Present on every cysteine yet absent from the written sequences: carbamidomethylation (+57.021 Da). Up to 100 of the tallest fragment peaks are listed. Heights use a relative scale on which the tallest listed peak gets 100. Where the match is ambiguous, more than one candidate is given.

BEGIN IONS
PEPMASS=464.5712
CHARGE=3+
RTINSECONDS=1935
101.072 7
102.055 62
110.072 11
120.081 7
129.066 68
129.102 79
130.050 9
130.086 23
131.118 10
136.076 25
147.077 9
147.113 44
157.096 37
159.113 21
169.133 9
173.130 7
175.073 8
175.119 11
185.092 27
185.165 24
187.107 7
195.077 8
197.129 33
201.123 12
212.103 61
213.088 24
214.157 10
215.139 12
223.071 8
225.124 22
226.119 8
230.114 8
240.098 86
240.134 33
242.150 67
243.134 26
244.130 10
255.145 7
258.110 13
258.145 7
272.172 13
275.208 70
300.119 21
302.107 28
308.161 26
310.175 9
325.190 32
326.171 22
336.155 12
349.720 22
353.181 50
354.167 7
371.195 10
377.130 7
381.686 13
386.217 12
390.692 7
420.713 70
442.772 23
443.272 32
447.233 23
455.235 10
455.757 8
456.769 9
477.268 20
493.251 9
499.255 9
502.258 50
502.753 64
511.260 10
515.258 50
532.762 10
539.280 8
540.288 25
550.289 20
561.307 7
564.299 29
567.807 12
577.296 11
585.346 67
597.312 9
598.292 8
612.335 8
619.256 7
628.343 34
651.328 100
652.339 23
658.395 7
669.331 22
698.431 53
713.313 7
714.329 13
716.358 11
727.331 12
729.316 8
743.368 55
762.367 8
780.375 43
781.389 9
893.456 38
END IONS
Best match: EQIQLESSSDKK [0.99]
Modifications: none; Chemical formula: C57H98N16O24; Calculated mass: 1390.6940 Da; Share of listed intensity explained: 39%; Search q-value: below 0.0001; Observed mass: 1390.692 Da; Order taken from the database: E1-Q2, S9-D10
Fragment matches:
y1: 147.113
y2: 275.208
y4: 477.268
y5: 564.299
y6: 651.328
y6++: 326.171
y7: 780.375
y7++: 390.692
y8: 893.456
y8++: 447.233
y9++: 511.260
y10++: 567.807
b2: 258.110
b3: 371.195
b4: 499.255
b5: 612.335
y1-H2O: 129.102
y1-NH3: 130.086
y3-NH3++: 187.107
y7-H2O: 762.367
y7-H2O++: 381.686
y9-H2O++: 502.258
y9-NH3++: 502.753
b2-H2O: 240.098
b3-H2O: 353.181
b3-NH3: 354.167
a1: 102.055
a2: 230.114
internal SSSD: 377.130
imm Q: 101.072

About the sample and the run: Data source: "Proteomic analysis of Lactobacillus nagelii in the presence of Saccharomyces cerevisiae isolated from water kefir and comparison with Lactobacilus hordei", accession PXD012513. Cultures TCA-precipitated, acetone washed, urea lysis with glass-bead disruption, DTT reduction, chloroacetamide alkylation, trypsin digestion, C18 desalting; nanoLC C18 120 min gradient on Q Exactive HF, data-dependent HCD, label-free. Recorded for this sample: organism: Liquorilactobacillus hordei; strain: TMW 1.1822; material: whole culture cells; treatment: none (single culture); time: 10 hour; medium: water kefir medium. Cleavage enzyme: trypsin. Instrument: Q Exactive HF (fragmentation by HCD).